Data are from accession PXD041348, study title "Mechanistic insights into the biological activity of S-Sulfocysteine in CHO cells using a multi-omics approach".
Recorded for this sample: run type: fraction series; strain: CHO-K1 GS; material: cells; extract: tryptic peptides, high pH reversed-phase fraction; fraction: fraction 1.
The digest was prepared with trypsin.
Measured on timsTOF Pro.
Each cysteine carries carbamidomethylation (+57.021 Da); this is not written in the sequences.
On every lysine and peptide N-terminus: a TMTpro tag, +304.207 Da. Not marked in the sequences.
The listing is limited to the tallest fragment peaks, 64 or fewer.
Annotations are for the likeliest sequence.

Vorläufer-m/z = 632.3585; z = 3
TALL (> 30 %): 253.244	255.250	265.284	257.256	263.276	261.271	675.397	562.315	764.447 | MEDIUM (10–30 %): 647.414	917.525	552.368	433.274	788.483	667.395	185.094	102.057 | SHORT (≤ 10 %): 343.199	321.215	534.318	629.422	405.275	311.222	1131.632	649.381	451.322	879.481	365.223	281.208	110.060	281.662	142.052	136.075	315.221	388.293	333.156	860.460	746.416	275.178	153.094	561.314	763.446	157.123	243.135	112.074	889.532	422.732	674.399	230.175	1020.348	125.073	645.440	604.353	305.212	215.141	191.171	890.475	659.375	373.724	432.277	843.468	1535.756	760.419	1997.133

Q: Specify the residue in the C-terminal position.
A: Lysine, symbol K.

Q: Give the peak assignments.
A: {"451.322": "y1", "552.368": "y2", "667.395": "y3", "764.447": "y4", "879.481": "y5", "433.274": "b1", "562.315": "b2", "675.397": "b3", "788.483": "b4", "917.525": "b5", "1131.632": "b7", "649.381": "y3-H2O", "373.724": "y4-H2O++", "405.275": "a1", "534.318": "a2", "889.532": "a5", "305.212": "whole tag"}

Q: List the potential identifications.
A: QEIIEVDPDTK, 0.99

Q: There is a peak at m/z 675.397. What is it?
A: Ion: b3. m/z: 675.397. Corresponds to the first 3 residues (QEI), charge 1+.

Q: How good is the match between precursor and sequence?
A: Calculated m/z: 632.3588; error: -0.4 ppm.

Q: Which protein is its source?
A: Small ribosomal subunit protein eS17 (RPS17, P63274), residues 93 to 103 (shared; other genes: 2).

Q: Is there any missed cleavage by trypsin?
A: Zero missed sites.